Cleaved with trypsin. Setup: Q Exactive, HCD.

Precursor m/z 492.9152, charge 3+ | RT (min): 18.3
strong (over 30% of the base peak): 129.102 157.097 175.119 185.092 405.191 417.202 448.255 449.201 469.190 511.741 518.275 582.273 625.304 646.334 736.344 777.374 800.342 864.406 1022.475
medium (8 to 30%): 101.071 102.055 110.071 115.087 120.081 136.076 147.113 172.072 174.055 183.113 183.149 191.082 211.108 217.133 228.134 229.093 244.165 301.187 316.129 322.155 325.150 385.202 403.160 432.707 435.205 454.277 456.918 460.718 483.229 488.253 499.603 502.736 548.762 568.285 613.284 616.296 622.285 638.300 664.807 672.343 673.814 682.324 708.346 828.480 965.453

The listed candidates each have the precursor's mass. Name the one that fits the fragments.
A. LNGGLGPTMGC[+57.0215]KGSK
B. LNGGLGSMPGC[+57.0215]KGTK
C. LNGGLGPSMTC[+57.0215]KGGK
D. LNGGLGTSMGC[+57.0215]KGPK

LNGGLGTSMGC[+57.0215]KGPK, choice D.

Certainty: firm
Ion assignments: y1 at 147.113 | y2 at 244.165 | y3 at 301.187 | y6 at 646.334 | y7 at 777.374 | y8 at 864.406 | y8^2 at 432.707 | y9 at 965.453 | y9^2 at 483.229 | y10 at 1022.475 | y10^2 at 511.741 | y11^2 at 568.285 | y13^2 at 625.304 | y13^3 at 417.202 | y14^2 at 682.324 | b2 at 228.134 | y1-H2O at 129.102 | y10-H2O^2 at 502.736 | y13-H2O^2 at 616.296 | y14-NH3^2 at 673.814 | b2-NH3 at 211.108 | b4-NH3 at 325.150 | int NGG at 229.093